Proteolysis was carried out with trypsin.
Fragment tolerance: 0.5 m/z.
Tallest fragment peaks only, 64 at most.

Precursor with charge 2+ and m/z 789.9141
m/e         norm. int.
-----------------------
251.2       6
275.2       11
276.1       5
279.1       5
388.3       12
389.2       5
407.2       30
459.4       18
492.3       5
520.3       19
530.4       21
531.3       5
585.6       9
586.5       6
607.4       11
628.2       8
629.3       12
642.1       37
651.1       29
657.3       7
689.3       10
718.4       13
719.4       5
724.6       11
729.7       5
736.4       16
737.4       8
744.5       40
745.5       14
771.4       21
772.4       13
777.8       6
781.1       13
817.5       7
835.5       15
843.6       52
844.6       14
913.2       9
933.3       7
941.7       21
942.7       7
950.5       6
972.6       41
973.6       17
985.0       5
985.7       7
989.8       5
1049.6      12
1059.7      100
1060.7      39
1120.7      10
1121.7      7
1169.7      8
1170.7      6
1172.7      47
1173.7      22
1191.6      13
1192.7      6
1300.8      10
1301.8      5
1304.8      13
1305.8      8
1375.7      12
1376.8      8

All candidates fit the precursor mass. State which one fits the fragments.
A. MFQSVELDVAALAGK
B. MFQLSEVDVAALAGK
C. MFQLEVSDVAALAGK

B. Totals of matched b and y ions: 20 for A, 26 for B and 22 for C.

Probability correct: 0.99
Identified fragments:
| m/z | ion |
|---|---|
| 1059.7 | y11 |
| 843.6 | y9 |
| 1172.7 | y12 |
| 972.6 | y10 |
| 744.5 | y8 |
| 1060.7 | y11 iso1 |
| 642.1 | y13-H2O^2 |
| 407.2 | b3 |
| 651.1 | y13^2 |
| 1173.7 | y12 iso1 |
| 530.4 | y6 |
| 520.3 | b4 |
| 459.4 | y5 |
| 973.6 | y10 iso1 |
| 736.4 | b6 |
| 835.5 | b7 |
| 844.6 | y9 iso1 |
| 745.5 | y8 iso1 |
| 1304.8 | b12 |
| 718.4 | b6-H2O |
| 1191.6 | b11 |
| 781.1 | precursor-H2O^2 |
| 388.3 | y4 |
| 629.3 | y7 |
| 1049.6 | b9 |
| 1375.7 | b13 |
| 607.4 | b5 |
| 724.6 | y14^2 |
| 275.2 | y3 |
| 1120.7 | b10 |
| 1300.8 | y13 |
| 1305.8 | b12 iso1 |
| 1376.8 | b13 iso1 |
| 737.4 | b6 iso1 |
| 817.5 | b7-H2O |
| 1121.7 | b10 iso1 |
| 950.5 | b8 |
| 251.2 | a2 |
| 1192.7 | b11 iso1 |
| 279.1 | b2 |
| 1301.8 | y13 iso1 |
| 531.3 | y6 iso1 |
| 492.3 | a4 |